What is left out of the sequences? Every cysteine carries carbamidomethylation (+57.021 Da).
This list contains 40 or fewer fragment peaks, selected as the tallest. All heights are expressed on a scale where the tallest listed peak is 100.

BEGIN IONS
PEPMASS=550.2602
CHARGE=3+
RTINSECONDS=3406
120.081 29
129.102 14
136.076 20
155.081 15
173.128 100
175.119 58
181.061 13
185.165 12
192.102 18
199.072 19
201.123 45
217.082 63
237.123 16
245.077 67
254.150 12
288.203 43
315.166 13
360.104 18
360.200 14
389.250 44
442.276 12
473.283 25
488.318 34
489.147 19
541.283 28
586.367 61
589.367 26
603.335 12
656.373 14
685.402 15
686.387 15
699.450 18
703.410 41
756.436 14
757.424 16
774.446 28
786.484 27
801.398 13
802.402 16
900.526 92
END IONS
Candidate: DEDEVDTAANTVTIR (very high, 99%)
Share of listed intensity explained: 57%; Cleavages seen: 10 of 14; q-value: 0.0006; From protein: Uncharacterized protein (AWC38_SpisGene4292, A0A2B4SPA7); Location: 29-43; Species: Stylophora pistillata
Peaks accounted for: y1 +R 175.119 | y2 +I 288.203 | y3 +T 389.250 | y4 +V 488.318 | y5 +T 589.367 | y6 +N 703.410 | y7 +A 774.446 | b2 +DE 245.077 | b3 +D 360.104 | b4 +E 489.147 | y6-H2O 685.402 | y6-NH3 686.387 | y7-H2O 756.436 | y7-NH3 757.424 | a2 217.082 | TV-CO internal 173.128 | TV internal 201.123 | NTV internal 315.166

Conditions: The sample derives from Stylophora pistillata. Recorded for this sample: material: skeleton (cleaned skeletal powder); treatment: BS3 cross-linking; extract: EDTA-insoluble skeletal organic matrix. The digestion used trypsin. Data acquired on Q Exactive HF.